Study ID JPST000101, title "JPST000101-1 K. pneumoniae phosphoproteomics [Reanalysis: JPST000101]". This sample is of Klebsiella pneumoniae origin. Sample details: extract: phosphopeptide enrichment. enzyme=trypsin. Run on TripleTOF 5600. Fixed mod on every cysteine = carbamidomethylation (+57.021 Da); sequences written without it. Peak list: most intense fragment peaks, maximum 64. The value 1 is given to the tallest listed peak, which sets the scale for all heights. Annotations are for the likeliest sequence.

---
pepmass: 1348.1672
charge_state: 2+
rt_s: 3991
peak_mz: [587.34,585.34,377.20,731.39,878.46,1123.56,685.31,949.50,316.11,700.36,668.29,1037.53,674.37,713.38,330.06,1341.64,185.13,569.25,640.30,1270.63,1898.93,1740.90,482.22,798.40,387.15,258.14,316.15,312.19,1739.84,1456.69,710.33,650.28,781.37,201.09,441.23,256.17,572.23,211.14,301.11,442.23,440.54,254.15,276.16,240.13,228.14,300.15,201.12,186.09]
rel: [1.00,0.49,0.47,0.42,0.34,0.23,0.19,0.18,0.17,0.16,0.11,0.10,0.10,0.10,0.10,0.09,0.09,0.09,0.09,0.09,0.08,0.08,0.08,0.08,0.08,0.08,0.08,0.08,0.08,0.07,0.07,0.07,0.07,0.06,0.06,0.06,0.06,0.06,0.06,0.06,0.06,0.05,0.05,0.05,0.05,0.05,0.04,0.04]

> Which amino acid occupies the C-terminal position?
Residue: lysine (K).

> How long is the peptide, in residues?
Residue count: 28.

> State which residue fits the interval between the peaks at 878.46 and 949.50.
Gap of 71.04 observed, consistent with residue mass 71.04 for alanine (A).

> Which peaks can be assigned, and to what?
[(276.16, "y2 +EK"), (377.20, "y3 +T"), (587.34, "y5 +PI"), (674.37, "y6 +S"), (731.39, "y7 +G"), (878.46, "y8 +F"), (949.50, "y9 +A"), (1123.56, "y11 +SS"), (1270.63, "y12 +F"), (185.13, "b2 +LA"), (256.17, "b3 +A"), (685.31, "b7"), (798.40, "b8 +L"), (258.14, "y2-18"), (713.38, "y7-18"), (482.22, "b5-18"), (668.29, "b7-17"), (781.37, "b8-17"), (186.09, "int. AN"), (201.09, "int. AE"), (201.12, "int. LS"), (211.14, "int. PI"), (228.14, "int. NL"), (301.11, "int. DAN"), (312.19, "int. PIT"), (316.11, "int. AED"), (387.15, "int. AAED"), (441.23, "int. PITE")]

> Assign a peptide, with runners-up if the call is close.
#1 LAAEDANLSAGGVANAFSSAFGSPITEK [99%]

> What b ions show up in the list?
b2, b3, b7 and b8.

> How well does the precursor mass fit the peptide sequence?
The m/z should be 1348.1641 in theory, so the error is +2.3 ppm.

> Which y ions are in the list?
y2, y3, y5, y6, y7, y8, y9, y11 and y12.